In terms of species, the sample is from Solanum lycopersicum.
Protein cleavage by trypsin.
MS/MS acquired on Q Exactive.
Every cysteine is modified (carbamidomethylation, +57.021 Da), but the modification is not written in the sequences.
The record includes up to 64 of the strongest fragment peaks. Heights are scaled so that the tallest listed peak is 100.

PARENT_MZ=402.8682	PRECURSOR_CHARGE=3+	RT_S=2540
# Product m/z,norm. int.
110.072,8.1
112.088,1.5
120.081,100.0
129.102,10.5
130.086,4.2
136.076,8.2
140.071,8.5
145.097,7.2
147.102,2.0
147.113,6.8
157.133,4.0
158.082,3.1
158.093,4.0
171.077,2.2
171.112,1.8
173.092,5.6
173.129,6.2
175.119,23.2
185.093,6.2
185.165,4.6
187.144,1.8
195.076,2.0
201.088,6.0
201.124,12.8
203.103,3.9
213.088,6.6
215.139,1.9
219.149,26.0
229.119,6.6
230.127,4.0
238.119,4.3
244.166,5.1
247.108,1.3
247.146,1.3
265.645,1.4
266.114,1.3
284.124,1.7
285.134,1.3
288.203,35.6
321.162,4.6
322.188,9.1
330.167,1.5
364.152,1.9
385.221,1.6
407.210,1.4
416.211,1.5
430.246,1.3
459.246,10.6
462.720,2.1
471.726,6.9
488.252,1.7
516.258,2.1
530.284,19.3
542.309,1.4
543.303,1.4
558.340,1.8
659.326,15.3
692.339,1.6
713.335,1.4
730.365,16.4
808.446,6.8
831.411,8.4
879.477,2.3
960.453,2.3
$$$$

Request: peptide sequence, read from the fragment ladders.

At charge 3+, a precursor m/z of 402.8682 gives a neutral mass of 1205.583 Da.

From a start of water plus a proton (19.018), the y ions read from the C-terminal end:
y1 175.119: +156.101 = R
y2 322.188: +147.069 = F
y3 459.246: +137.058 = H
y4 530.284: +71.038 = A
y5 659.326: +129.042 = E
y6 730.365: +71.039 = A
y7 831.411: +101.046 = T
y8 960.453: +129.042 = E
The last y ion falls 246.14 short of MH+, which corresponds to a gap (could be F + V, in either order)

The steps fix [246.14 Da]ETAEAHFR, where a mass stands for residues that they leave open.

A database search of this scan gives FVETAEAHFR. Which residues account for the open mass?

246.14 = FV (calculated 246.137)
The peptide's calculated mass is 1205.583 Da.

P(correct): 0.99
Peak annotations:
120.081  imm. F
219.149  a2
175.119  y1
530.284  y4
730.365  y6
659.326  y5
201.124  int(VE-CO)
459.246  y3
322.188  y2
831.411  y7
110.072  imm. H
145.097  int(TA-CO)
471.726  y8-H2O++
229.119  int(VE)
201.088  int(AE)
173.092  int(TA)
321.162  y5-H2O++
158.093  y1-NH3
230.127  y3++
960.453  y8
416.211  y7++
112.088  imm. R-NH3
330.167  y5++
713.335  y6-NH3
265.645  y4++
247.146  b2
285.134  int(HF)